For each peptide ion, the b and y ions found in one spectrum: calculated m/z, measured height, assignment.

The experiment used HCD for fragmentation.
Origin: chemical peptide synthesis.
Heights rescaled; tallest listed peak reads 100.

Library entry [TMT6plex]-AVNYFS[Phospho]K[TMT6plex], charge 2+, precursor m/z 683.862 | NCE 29
    mz=301.207 int=79.0 "b1"
    mz=376.276 int=100.0 "y1"
    mz=400.276 int=67.0 "b2"
    mz=514.319 int=40.0 "b3"
    mz=543.274 int=8.0 "y2"
    mz=677.382 int=47.0 "b4"
    mz=824.450 int=22.0 "b5"
    mz=1066.517 int=6.0 "y6"

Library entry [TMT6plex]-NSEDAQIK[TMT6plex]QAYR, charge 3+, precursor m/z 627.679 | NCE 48
    mz=175.119 int=100.0 "y1"
    mz=338.182 int=14.0 "y2"
    mz=344.213 int=44.0 "b1"
    mz=409.219 int=14.0 "y3"
    mz=431.245 int=27.0 "b2"
    mz=447.772 int=2.0 "y5^2+"
    mz=504.314 int=2.0 "y6^2+"
    mz=537.278 int=12.0 "y4"
    mz=560.288 int=22.0 "b3"
    mz=568.343 int=1.0 "y7^2+"
    mz=603.861 int=11.0 "y8^2+"
    mz=661.375 int=1.0 "y9^2+"
    mz=672.880 int=6.0 "b8^2+"
    mz=675.315 int=87.0 "b4"
    mz=736.909 int=2.0 "b9^2+"
    mz=746.352 int=23.0 "b5"
    mz=769.412 int=1.0 "y11^2+"
    mz=853.959 int=2.0 "b11^2+"
    mz=874.410 int=27.0 "b6"
    mz=894.536 int=4.0 "y5"
    mz=987.494 int=5.0 "b7"
    mz=1007.620 int=2.0 "y6"

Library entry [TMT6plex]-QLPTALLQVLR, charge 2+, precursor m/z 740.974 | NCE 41
    mz=175.119 int=31.0 "y1"
    mz=288.203 int=5.0 "y2"
    mz=358.229 int=100.0 "b1"
    mz=387.271 int=4.0 "y3"
    mz=471.313 int=36.0 "b2"
    mz=515.330 int=5.0 "y4"
    mz=568.366 int=1.0 "b3"
    mz=628.414 int=5.0 "y5"
    mz=669.413 int=8.0 "b4"
    mz=740.450 int=31.0 "b5"
    mz=812.535 int=7.0 "y7"
    mz=853.534 int=26.0 "b6"
    mz=913.583 int=6.0 "y8"
    mz=966.619 int=14.0 "b7"
    mz=1010.636 int=58.0 "y9"
    mz=1094.677 int=6.0 "b8"
    mz=1123.720 int=19.0 "y10"
    mz=1193.745 int=1.0 "b9"

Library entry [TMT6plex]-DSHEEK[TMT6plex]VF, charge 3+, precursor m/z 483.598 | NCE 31
    mz=166.086 int=6.7 "y1"
    mz=265.155 int=6.7 "y2"
    mz=285.148 int=64.5 "b3^2+"
    mz=345.197 int=37.8 "b1"
    mz=349.669 int=73.4 "b4^2+"
    mz=414.190 int=100.0 "b5^2+"
    mz=432.229 int=37.8 "b2"
    mz=509.282 int=2.2 "y6^2+"
    mz=552.798 int=11.1 "y7^2+"
    mz=569.288 int=62.2 "b3"
    mz=592.819 int=37.8 "b6^2+"
    mz=622.413 int=46.7 "y3"
    mz=642.353 int=4.4 "b7^2+"
    mz=698.331 int=6.7 "b4"
    mz=751.455 int=53.3 "y4"
    mz=827.373 int=4.4 "b5"
    mz=880.498 int=37.8 "y5"

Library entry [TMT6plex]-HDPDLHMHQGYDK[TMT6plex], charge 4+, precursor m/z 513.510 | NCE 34
    mz=184.118 int=6.0 "b1^2+"
    mz=241.632 int=9.0 "b2^2+"
    mz=290.158 int=2.0 "b3^2+"
    mz=326.173 int=2.0 "y6^3+"
    mz=327.687 int=3.0 "y3^2+"
    mz=347.672 int=23.0 "b4^2+"
    mz=367.229 int=13.0 "b1"
    mz=376.276 int=42.0 "y1"
    mz=404.864 int=1.0 "b8^3+"
    mz=415.540 int=7.0 "y8^3+"
    mz=420.227 int=4.0 "y5^2+"
    mz=447.550 int=6.0 "b9^3+"
    mz=453.234 int=9.0 "y9^3+"
    mz=466.558 int=8.0 "b10^3+"
    mz=472.743 int=18.0 "b6^2+"
    mz=482.256 int=100.0 "b2"
    mz=488.756 int=11.0 "y6^2+"
    mz=491.303 int=51.0 "y2"
    mz=523.928 int=18.0 "y11^3+"
    mz=538.263 int=9.0 "b7^2+"
    mz=559.254 int=2.0 "b12^3+"
    mz=579.309 int=3.0 "b3"
    mz=606.793 int=12.0 "b8^2+"
    mz=622.806 int=13.0 "y8^2+"
    mz=654.366 int=17.0 "y3"
    mz=670.822 int=4.0 "b9^2+"
    mz=679.348 int=5.0 "y9^2+"
    mz=694.336 int=28.0 "b4"
    mz=699.333 int=4.0 "b10^2+"
    mz=711.387 int=29.0 "y4"
    mz=736.861 int=6.0 "y10^2+"
    mz=785.388 int=4.0 "y11^2+"
    mz=807.420 int=9.0 "b5"
    mz=839.446 int=7.0 "y5"
    mz=944.479 int=3.0 "b6"
    mz=976.505 int=3.0 "y6"
    mz=1075.519 int=4.0 "b7"

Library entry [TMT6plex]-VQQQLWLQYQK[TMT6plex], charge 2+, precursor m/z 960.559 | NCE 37
    mz=329.239 int=69.0 "b1"
    mz=376.276 int=58.0 "y1"
    mz=457.297 int=58.0 "b2"
    mz=504.334 int=43.0 "y2"
    mz=585.356 int=45.0 "b3"
    mz=667.398 int=56.0 "y3"
    mz=713.414 int=100.0 "b4"
    mz=795.456 int=45.0 "y4"
    mz=796.443 int=9.0 "y10^2+"
    mz=826.498 int=86.0 "b5"
    mz=908.540 int=45.0 "y5"
    mz=1012.578 int=51.0 "b6"
    mz=1094.620 int=40.0 "y6"
    mz=1125.662 int=31.0 "b7"
    mz=1207.704 int=18.0 "y7"
    mz=1253.720 int=22.0 "b8"
    mz=1335.762 int=7.0 "y8"
    mz=1416.784 int=5.0 "b9"
    mz=1463.821 int=5.0 "y9"
    mz=1544.842 int=3.0 "b10"
    mz=1591.879 int=7.0 "y10"

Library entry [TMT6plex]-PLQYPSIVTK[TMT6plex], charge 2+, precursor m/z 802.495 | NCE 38
    mz=327.223 int=4.0 "b1"
    mz=376.276 int=33.0 "y1"
    mz=440.307 int=47.0 "b2"
    mz=477.323 int=42.0 "y2"
    mz=568.366 int=100.0 "b3"
    mz=576.392 int=26.0 "y3"
    mz=689.476 int=7.0 "y4"
    mz=731.429 int=38.0 "b4"
    mz=776.508 int=7.0 "y5"
    mz=828.482 int=2.0 "b5"
    mz=873.561 int=56.0 "y6"
    mz=915.514 int=7.0 "b6"
    mz=1028.598 int=6.0 "b7"
    mz=1036.624 int=12.0 "y7"
    mz=1127.666 int=4.0 "b8"
    mz=1164.683 int=3.0 "y8"
    mz=1228.714 int=1.0 "b9"
    mz=1277.767 int=1.0 "y9"

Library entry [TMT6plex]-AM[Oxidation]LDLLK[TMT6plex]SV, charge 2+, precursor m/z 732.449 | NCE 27
    mz=301.207 int=33.3 "b1"
    mz=630.393 int=100.0 "b7^2+"
    mz=673.910 int=66.7 "b8^2+"
    mz=676.354 int=66.7 "b4"
    mz=788.544 int=100.0 "y5"

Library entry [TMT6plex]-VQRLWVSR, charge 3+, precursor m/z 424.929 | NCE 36
    mz=175.119 int=100.0 "y1"
    mz=262.151 int=29.0 "y2"
    mz=307.203 int=39.0 "b3^2+"
    mz=329.239 int=57.0 "b1"
    mz=361.219 int=56.0 "y3"
    mz=363.745 int=11.0 "b4^2+"
    mz=408.746 int=4.0 "y6^2+"
    mz=456.784 int=32.0 "b5^2+"
    mz=457.297 int=41.0 "b2"
    mz=472.775 int=19.0 "y7^2+"
    mz=506.319 int=12.0 "b6^2+"
    mz=547.299 int=86.0 "y4"
    mz=549.835 int=26.0 "b7^2+"
    mz=660.383 int=42.0 "y5"
    mz=912.562 int=6.0 "b5"